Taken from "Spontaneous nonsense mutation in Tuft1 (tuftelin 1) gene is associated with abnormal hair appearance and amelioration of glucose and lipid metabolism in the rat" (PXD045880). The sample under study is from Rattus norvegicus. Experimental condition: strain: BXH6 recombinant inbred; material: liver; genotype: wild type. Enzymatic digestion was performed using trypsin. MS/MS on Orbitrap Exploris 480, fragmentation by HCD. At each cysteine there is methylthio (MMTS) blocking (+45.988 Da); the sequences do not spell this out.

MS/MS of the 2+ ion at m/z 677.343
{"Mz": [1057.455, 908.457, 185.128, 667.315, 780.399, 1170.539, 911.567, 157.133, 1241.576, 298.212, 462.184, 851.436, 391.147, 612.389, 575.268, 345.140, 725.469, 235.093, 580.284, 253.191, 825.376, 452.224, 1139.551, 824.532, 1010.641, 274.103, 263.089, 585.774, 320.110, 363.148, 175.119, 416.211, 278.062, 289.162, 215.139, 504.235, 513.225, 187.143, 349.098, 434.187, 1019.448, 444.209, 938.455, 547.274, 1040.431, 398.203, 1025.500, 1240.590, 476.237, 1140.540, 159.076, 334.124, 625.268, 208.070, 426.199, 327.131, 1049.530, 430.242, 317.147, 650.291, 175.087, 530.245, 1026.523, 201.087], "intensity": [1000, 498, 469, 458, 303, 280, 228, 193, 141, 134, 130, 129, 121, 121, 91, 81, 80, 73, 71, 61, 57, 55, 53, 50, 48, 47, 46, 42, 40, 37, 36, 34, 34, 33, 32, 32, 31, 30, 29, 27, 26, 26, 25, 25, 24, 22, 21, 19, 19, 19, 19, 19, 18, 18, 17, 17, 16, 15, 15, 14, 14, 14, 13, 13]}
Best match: ITNSLTVLCSEK
How sure: 90%
Other candidates: none close
Mods: only the fixed ones; Chemical formula: C56H100N14O20S2; Protein: Eukaryotic translation initiation factor 3 subunit J (Eif3j, A0JPM9); Taxon: Rattus norvegicus; Observed mass: 1352.671 Da
Fragment assignments: a2 at 187.143, b2 at 215.139, b4-H2O at 398.203, b4 at 416.211, y5 at 625.268, y7 at 825.376, y8 at 938.455, y9 at 1025.500, y10 at 1139.551, y11 at 1240.590
Probable second peptide in the scan: IAICGAISQYNR, 2+, precursor 677.84. Ions: y1 at 175.119, b2 at 185.128, y2 at 289.162, b3 at 298.212, y3 at 452.224, b6 at 575.268, y4 at 580.284, y5 at 667.315, y6 at 780.399, y7 at 851.436, y8 at 908.457, y9 at 1057.455, y10 at 1170.539, y11 at 1241.576